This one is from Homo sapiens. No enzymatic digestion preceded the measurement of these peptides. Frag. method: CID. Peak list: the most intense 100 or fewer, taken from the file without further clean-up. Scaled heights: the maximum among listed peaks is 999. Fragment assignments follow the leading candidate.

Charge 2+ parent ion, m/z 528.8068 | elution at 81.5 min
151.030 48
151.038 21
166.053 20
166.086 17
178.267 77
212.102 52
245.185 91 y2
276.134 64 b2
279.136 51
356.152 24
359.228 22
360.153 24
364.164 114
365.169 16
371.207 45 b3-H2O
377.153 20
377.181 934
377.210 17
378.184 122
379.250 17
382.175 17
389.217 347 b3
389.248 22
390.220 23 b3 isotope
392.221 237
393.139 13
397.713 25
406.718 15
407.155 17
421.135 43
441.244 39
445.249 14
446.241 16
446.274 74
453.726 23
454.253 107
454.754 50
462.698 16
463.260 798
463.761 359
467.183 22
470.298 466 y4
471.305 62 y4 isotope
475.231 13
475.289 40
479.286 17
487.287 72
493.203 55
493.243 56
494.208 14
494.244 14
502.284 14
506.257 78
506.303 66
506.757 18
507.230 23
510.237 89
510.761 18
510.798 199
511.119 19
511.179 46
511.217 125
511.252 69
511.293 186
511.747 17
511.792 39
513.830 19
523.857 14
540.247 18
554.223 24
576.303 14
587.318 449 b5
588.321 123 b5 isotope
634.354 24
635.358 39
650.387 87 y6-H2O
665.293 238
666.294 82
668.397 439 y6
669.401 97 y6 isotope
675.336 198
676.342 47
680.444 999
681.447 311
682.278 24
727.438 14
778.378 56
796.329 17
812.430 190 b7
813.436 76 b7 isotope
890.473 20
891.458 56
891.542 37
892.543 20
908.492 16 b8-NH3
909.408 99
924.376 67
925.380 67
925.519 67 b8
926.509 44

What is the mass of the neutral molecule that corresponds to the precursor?
By the relation M = (m/z − 1.00728) × 2, M is 1055.599 Da.

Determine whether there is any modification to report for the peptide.
None.

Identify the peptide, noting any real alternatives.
{"QFLPTPQLL": "99%"}

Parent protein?
Class E basic helix-loop-helix protein 41 (BHLHE41, Q9C0J9), residues 172 to 180.